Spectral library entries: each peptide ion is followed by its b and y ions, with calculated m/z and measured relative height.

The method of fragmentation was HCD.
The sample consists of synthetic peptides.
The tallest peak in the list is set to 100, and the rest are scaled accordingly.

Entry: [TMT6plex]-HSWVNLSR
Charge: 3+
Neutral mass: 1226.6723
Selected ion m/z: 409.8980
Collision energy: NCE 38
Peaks
(175.12 62) <y1>,
(184.12 19) <b1 2+>,
(227.63 6) <b2 2+>,
(262.15 27) <y2>,
(320.67 18) <b3 2+>,
(367.23 82) <b1>,
(375.24 25) <y3>,
(454.26 96) <b2>,
(489.28 100) <y4>,
(588.35 51) <y5>,
(640.34 13) <b3>

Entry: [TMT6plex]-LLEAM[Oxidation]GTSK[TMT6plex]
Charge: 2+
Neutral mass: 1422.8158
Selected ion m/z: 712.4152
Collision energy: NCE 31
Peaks
(343.25 98) <b1>,
(376.28 29) <y1>,
(456.34 65) <b2>,
(463.31 30) <y2>,
(564.36 17) <y3>,
(585.38 100) <b3>,
(621.38 57) <y4>,
(656.42 51) <b4>,
(768.41 20) <y5>,
(803.45 18) <b5>,
(839.45 38) <y6>,
(860.47 5) <b6>,
(961.52 5) <b7>,
(968.49 38) <y7>,
(1081.58 38) <y8>

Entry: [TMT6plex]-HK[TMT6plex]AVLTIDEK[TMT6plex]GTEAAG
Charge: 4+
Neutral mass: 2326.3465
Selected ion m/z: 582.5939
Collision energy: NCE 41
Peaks
(147.08 27) <y2>,
(218.11 5) <y3>,
(265.85 5) <b3 3+>,
(298.87 9) <b4 3+>,
(336.56 4) <b5 3+>,
(362.75 15) <b2 2+>,
(367.23 10) <b1>,
(370.25 4) <b6 3+>,
(398.27 58) <b3 2+>,
(447.80 100) <b4 2+>,
(504.34 79) <b5 2+>,
(554.87 80) <b6 2+>,
(608.38 39) <b10 3+>,
(611.41 17) <b7 2+>,
(627.39 33) <b11 3+>,
(661.07 31) <b12 3+>,
(668.92 41) <b8 2+>,
(704.09 45) <b13 3+>,
(727.77 9) <b14 3+>,
(733.44 9) <b9 2+>

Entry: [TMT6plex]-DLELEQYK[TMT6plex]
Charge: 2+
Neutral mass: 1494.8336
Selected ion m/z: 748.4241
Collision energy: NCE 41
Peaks
(345.20 100) <b1>,
(376.28 33) <y1>,
(458.28 34) <b2>,
(539.34 25) <y2>,
(587.32 98) <b3>,
(667.40 15) <y3>,
(700.41 31) <b4>,
(796.44 10) <y4>,
(829.45 34) <b5>,
(909.52 7) <y5>,
(957.51 14) <b6>,
(1038.57 3) <y6>,
(1120.57 2) <b7>,
(1151.65 4) <y7>

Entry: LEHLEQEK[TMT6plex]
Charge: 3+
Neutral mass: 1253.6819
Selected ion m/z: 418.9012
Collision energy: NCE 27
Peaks
(243.13 4) <b2>,
(253.16 2) <y2 2+>,
(311.66 9) <b5 2+>,
(317.19 3) <y3 2+>,
(375.69 9) <b6 2+>,
(376.28 100) <y1>,
(380.19 38) <b3>,
(440.21 2) <b7 2+>,
(493.28 12) <b4>,
(505.32 57) <y2>,
(506.78 6) <y6 2+>,
(571.31 7) <y7 2+>,
(622.32 25) <b5>,
(633.38 6) <y3>,
(750.38 11) <b6>,
(762.42 2) <y4>,
(875.50 2) <y5>

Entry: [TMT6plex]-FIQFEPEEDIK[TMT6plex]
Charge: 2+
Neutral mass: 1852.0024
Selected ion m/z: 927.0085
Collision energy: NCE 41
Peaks
(376.28 41) <y1>,
(377.24 100) <b1>,
(489.36 56) <y2>,
(490.32 46) <b2>,
(604.39 12) <y3>,
(618.38 62) <b3>,
(733.43 9) <y4>,
(765.45 20) <b4>,
(862.47 3) <y5>,
(894.49 19) <b5>,
(959.52 30) <y6>,
(991.55 1) <b6>,
(1088.57 3) <y7>,
(1120.59 1) <b7>,
(1235.64 3) <y8>,
(1249.63 1) <b8>,
(1364.66 4) <b9>